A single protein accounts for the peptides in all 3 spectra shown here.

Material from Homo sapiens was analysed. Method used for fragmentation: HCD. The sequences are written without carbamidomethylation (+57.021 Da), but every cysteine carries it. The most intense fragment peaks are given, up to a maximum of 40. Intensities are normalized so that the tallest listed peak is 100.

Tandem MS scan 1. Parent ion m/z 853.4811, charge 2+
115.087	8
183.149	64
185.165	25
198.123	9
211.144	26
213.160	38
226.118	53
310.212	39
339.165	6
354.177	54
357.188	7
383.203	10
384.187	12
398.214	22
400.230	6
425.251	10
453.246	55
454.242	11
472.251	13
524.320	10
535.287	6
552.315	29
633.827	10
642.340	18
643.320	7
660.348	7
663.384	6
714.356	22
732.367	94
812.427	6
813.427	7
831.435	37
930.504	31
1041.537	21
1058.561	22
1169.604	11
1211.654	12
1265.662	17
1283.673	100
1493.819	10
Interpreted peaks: 472.251 y(4); 732.367 y(6); 831.435 y(7); 930.504 y(8); 1058.561 y(9); 1283.673 y(11); 642.340 y(11)^2; 1493.819 y(13); 213.160 b(2); 310.212 b(3); 357.188 y(3)-H2O; 454.242 y(4)-H2O; 1041.537 y(9)-NH3; 1169.604 y(10)-NH3; 633.827 y(11)-NH3^2; 185.165 a(2); 183.149 int LP-CO; 198.123 int PQ-CO; 211.144 int LP; 226.118 int PQ; 354.177 int PQQ; 383.203 int PQ[+0.9840]R; 453.246 int PQQV; 552.315 int PQQVV; 643.320 int PYPQ[+0.9840]R; 663.384 int PIPQQV
Suggested sequence: VLPIPQQVVPYPQ[+0.9840]RA (confidence 99%)

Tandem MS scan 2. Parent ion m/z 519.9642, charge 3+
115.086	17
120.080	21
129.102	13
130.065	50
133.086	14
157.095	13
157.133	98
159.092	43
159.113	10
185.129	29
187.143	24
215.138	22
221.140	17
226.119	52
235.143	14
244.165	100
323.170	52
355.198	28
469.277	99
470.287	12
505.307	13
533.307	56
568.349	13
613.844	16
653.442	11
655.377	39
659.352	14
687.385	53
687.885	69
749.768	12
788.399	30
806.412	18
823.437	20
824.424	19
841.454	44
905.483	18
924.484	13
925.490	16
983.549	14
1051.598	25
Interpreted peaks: 244.165 y(2); 469.277 y(4); 235.143 y(4)^2; 568.349 y(5); 655.377 y(6); 841.454 y(7); 1051.598 y(9); 687.385 y(12)^2; 185.129 b(2); 129.102 y(1)-H2O; 355.198 y(3)-NH3; 823.437 y(7)-H2O; 824.424 y(7)-NH3; 157.133 a(2); 226.119 int PQ; 323.170 int PPQ; 533.307 int PPQPL; 159.092 imm W; 687.885 y(12)^2+i
Suggested sequence: ALPPQPLWSVPQPK (confidence 99%)

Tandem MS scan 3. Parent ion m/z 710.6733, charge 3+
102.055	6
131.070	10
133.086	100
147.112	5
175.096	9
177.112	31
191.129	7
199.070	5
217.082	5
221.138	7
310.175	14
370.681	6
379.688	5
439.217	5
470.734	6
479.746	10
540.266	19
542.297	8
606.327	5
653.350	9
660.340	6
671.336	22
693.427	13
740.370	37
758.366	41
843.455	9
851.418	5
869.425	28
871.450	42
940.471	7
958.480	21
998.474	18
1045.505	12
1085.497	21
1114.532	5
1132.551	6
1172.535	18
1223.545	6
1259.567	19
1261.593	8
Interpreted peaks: 147.112 y(1); 310.175 y(2); 439.217 y(3); 540.266 y(4); 653.350 y(5); 740.370 y(6); 869.425 y(7); 998.474 y(8); 1085.497 y(9); 1172.535 y(10); 1259.567 y(11); 851.418 y(15)^2; 542.297 b(4); 671.336 b(5); 758.366 b(6); 379.688 b(6)^2; 871.450 b(7); 958.480 b(8); 479.746 b(8)^2; 1045.505 b(9); 1132.551 b(10); 1261.593 b(11); 370.681 b(6)-H2O^2; 940.471 b(8)-H2O; 470.734 b(8)-H2O^2; 1114.532 b(10)-H2O; 843.455 a(7); 199.070 int ES-H2O; 217.082 int ES; 102.055 imm E
Suggested sequence: [+42.0106]-RETIESLSSSEESITEYK (confidence 99%)

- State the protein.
  Beta-casein (CSN2, P05814).

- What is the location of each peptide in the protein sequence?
  RETIESLSSSEESITEYK (16-33), ALPPQPLWSVPQPK (162-175), VLPIPQQVVPYPQRA (176-190).

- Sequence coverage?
  The peptides include 47 of the 226 residues of the protein (21%).